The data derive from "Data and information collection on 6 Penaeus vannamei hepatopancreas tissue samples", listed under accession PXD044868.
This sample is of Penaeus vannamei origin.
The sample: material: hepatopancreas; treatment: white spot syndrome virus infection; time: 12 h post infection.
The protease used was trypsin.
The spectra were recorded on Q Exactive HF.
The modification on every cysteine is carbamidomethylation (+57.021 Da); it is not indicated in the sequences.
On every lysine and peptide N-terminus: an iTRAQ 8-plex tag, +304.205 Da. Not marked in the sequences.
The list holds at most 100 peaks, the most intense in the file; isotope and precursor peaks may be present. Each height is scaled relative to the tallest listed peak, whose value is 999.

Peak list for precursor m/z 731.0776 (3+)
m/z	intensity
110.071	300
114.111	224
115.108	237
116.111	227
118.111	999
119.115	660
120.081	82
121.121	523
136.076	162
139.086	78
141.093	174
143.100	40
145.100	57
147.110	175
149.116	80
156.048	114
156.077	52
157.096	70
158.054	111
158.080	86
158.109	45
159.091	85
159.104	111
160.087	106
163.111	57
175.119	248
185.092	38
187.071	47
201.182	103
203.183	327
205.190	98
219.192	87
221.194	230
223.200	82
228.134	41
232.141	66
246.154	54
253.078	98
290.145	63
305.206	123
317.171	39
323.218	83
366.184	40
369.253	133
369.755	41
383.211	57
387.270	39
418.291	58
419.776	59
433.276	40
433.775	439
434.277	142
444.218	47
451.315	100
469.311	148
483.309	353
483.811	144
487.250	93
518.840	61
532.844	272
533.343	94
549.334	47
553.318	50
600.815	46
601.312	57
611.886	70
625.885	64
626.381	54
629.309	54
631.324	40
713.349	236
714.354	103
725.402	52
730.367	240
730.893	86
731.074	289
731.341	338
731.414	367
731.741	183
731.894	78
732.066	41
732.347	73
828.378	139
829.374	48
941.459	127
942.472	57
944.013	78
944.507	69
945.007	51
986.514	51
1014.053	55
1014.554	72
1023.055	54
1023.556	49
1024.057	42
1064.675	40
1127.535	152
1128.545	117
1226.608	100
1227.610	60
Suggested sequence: KEVVWIDCGIHAR, probability 99%
Calculated monoisotopic mass: 2190.2193 Da; Precursor mass error: -3.8 ppm; Bonds covered: 11 of 12; Precursor neutral mass: 2190.211 Da; Termini: one end was not made by the enzyme
Fragment annotation: 110.071 is imm H, 114.111 is tag reporter, 115.108 is tag reporter, 116.111 is tag reporter, 118.111 is tag reporter, 119.115 is tag reporter, 121.121 is tag reporter, 159.091 is imm W, 175.119 is y1, 246.154 is y2, 366.184 is y3-17, 369.253 is b1(2+), 369.755 is b1(2+) M+1, 383.211 is y3, 433.775 is b2(2+), 434.277 is b2(2+) M+1, 483.309 is b3(2+), 483.811 is b3(2+) M+1, 532.844 is b4(2+), 533.343 is b4(2+) M+1, 553.318 is y5, 625.885 is b5(2+), 626.381 is b5(2+) M+1, 713.349 is y6, 714.354 is y6 M+1, 725.402 is precursor-17(3+), 731.074 is precursor(3+), 731.414 is precursor(3+) M+1, 828.378 is y7, 941.459 is y8, 1064.675 is b4, 1127.535 is y9, 1128.545 is y9 M+1, 1226.608 is y10, 1227.610 is y10 M+1